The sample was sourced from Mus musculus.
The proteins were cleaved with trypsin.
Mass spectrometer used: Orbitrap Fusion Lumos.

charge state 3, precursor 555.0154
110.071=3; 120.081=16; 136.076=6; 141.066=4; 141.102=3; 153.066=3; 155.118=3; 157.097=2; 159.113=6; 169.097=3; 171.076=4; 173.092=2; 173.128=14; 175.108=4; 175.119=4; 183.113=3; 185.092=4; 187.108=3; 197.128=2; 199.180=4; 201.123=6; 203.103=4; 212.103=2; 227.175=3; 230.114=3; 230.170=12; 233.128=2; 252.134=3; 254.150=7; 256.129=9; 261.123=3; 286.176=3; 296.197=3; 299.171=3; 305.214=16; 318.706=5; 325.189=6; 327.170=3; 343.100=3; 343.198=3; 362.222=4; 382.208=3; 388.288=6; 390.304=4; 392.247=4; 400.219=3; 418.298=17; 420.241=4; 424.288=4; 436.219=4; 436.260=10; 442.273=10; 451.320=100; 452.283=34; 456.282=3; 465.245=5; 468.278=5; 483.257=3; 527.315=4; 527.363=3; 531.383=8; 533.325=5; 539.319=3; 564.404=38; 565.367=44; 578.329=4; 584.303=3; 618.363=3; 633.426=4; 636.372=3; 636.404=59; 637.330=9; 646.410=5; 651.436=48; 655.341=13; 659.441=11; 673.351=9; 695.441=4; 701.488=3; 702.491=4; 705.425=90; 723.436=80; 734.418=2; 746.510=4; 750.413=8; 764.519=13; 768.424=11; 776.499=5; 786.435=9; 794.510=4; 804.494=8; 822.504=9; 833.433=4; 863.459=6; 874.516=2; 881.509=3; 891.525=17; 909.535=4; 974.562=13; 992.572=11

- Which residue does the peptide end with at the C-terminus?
  K (lysine).

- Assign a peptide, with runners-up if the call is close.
  TTQGLTALLLSLK(+304.21) (near certain)

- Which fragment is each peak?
  175.108 is a2, 185.092 is b2-H2O, 203.103 is b2, 286.176 is internal LTA, 299.171 is internal QGL, 305.214 is intact tag, 343.198 is internal GLTA, 400.219 is internal TQGL, 451.320 is y1, 483.257 is b5-H2O, 564.404 is y2, 584.303 is b6-H2O, 633.426 is y3-H2O, 651.436 is y3, 655.341 is b7-H2O, 673.351 is b7, 746.510 is y4-H2O, 764.519 is y4, 768.424 is b8-H2O, 786.435 is b8, 881.509 is b9-H2O

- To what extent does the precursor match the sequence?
  From the calculated m/z, 555.0157, an error of -0.5 ppm follows.

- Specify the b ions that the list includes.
  b2, b7 and b8.

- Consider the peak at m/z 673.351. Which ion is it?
  m/z 673.351 = b7; the first 7 residues (TTQGLTA), charge 1+.

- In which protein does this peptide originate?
  Vacuolar protein sorting-associated protein 45 (Vps45, P97390), residues 158 to 170.